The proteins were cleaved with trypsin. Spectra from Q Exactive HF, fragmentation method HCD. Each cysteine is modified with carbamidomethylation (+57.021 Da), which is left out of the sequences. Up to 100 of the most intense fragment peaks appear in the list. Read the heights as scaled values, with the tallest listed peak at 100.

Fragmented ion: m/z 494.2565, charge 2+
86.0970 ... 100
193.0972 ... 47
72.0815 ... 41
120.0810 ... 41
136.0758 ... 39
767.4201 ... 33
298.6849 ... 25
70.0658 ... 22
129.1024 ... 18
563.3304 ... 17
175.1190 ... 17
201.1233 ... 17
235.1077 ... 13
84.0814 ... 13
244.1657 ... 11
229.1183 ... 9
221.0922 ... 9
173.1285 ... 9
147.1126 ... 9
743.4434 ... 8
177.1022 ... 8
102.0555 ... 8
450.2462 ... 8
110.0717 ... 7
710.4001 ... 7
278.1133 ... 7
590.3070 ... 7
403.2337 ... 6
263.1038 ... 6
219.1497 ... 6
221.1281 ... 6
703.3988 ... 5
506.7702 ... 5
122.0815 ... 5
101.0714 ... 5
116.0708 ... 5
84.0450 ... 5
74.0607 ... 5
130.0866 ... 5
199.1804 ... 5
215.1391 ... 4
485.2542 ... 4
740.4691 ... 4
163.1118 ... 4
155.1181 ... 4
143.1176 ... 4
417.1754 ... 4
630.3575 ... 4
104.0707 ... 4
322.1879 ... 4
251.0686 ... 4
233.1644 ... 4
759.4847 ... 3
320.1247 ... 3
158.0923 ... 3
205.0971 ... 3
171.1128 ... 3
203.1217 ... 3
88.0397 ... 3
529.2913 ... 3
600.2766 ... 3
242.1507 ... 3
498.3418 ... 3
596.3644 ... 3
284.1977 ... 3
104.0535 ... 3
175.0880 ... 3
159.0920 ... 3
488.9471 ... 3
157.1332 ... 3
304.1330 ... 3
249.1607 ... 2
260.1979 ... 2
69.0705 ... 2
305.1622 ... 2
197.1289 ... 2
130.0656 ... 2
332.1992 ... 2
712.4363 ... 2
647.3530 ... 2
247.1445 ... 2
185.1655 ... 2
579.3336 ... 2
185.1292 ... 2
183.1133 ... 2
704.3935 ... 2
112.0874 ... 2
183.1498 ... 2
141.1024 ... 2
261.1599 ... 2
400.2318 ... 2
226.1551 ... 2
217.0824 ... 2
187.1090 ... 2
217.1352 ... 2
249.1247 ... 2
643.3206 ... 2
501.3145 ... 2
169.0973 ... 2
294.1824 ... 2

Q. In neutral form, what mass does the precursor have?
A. 986.498 Da [(m/z − 1.00728) × 2].

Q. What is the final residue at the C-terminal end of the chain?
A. R (arginine).

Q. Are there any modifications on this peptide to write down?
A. No, there is none to report.

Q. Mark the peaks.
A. y1 +R (175.12) | y2 +F (322.19) | y3 +Q (450.25) | y4 +L (563.33) | y5 +F (710.40) | y6 +G (767.42) | b2 +GY (221.09) | b3 +G (278.11) | y1-17 (158.09) | y2-17 (305.16) | a2 (193.10) | precursor-18(2+) (485.25) | internal GF-28 (177.10) | internal GF (205.10) | internal FL-28 (233.16) | internal LQ (242.15) | internal FL (261.16) | imm Q-17 (84.05) | imm L/I (86.10) | imm Q (101.07) | imm R-17 (112.09) | imm F (120.08) | imm Y (136.08)

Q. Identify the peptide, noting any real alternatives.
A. GYGFLQFR [99%]

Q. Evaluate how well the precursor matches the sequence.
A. From the calculated m/z, 494.2560, an error of +1.1 ppm follows.

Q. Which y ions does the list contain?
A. y1, y2, y3, y4, y5 and y6.

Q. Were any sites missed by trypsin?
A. The peptide contains none.

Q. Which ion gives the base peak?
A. m/z 86.0970 is identified as imm L/I, representing the immonium ion of leucine or isoleucine.